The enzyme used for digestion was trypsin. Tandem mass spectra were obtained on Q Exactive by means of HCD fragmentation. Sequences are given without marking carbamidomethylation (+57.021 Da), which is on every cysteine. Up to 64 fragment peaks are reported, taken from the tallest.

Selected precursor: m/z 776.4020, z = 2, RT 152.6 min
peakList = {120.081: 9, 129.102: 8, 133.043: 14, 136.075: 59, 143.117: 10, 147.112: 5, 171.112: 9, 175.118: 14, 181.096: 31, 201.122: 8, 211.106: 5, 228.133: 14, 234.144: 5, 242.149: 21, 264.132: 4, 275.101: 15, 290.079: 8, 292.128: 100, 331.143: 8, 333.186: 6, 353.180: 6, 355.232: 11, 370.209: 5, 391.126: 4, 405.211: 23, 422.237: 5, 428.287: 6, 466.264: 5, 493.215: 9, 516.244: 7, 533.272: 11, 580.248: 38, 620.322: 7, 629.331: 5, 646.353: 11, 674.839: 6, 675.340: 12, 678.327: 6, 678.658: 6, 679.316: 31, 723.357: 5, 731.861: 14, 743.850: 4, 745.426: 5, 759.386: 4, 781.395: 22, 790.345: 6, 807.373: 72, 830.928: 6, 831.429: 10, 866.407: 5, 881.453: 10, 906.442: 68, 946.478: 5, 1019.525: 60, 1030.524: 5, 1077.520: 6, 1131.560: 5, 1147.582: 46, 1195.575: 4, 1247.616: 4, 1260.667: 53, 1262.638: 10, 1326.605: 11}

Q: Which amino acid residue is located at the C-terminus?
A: R, arginine.

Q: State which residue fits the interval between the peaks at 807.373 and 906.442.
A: Between the peaks lies a gap of 99.069, matching valine (V), for which the residue mass is 99.068.

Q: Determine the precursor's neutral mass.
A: 1550.789 Da, which is the difference m/z − 1.00728 multiplied by 2.

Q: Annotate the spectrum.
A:
  292.128 b2
  807.373 y7
  906.442 y8
  1019.525 y9
  136.075 imm(Y)
  1260.667 y11
  1147.582 y10
  580.248 y5
  679.316 y6
  405.211 b3
  242.149 internal-QL
  275.101 b2-NH3
  228.133 internal-VQ
  133.043 imm(C(cam))
  175.118 y1
  355.232 internal-LQL
  646.353 b5
  533.272 b4
  493.215 y4
  516.244 b4-NH3
  333.186 y3
  790.345 y7-NH3
  370.209 internal-QLQ
  629.331 b5-NH3
  745.426 b6
  264.132 a2

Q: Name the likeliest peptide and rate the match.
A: YQLQLVQVSCGTR - very strong, 99%